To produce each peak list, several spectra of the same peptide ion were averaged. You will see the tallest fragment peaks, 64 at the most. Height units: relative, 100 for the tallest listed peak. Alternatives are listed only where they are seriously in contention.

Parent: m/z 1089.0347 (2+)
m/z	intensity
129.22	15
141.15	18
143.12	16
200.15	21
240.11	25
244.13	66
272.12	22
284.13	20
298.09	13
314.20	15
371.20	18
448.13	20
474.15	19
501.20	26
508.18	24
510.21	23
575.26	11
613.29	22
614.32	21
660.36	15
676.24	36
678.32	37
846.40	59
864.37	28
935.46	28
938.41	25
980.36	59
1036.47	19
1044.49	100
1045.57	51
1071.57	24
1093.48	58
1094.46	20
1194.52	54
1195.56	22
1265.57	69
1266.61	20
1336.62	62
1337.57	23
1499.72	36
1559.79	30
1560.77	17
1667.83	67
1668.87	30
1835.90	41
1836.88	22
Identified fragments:
508.18: y(4)
864.37: y(8)
935.46: y(9)
1036.47: y(10)
1093.48: y(11)
1194.52: y(12)
1265.57: y(13)
1336.62: y(14)
1499.72: y(15)
1667.83: y(17)
1835.90: y(19)
143.12: b(2)
510.21: b(6)
846.40: y(8)-H2O
1044.49: y(22)-H2O²⁺
314.20: a(4)
660.36: b(8)-H2O or y(6)-H2O
678.32: y(6) or b(8)
1094.46: y(11) M+1
1195.56: y(12) M+1
1266.61: y(13) M+1
1337.57: y(14) M+1
1668.87: y(17) M+1
1836.88: y(19) M+1
Rank 1: AAQAPAPAYAATGTAGEAVGEFR
Reliability: 0.99
Modifications: none
Calculated monoisotopic mass: 2176.0549 Da
Cleavages seen: 12 of 22
Order not shown by the fragments: Q3-A4, P5-A6, P7-A8, G16-V19, G20-R23

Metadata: The sample was taken from Zea mays. Method used for fragmentation: HCD. Low-resolution MS/MS; allow 0.5 m/z on fragment masses.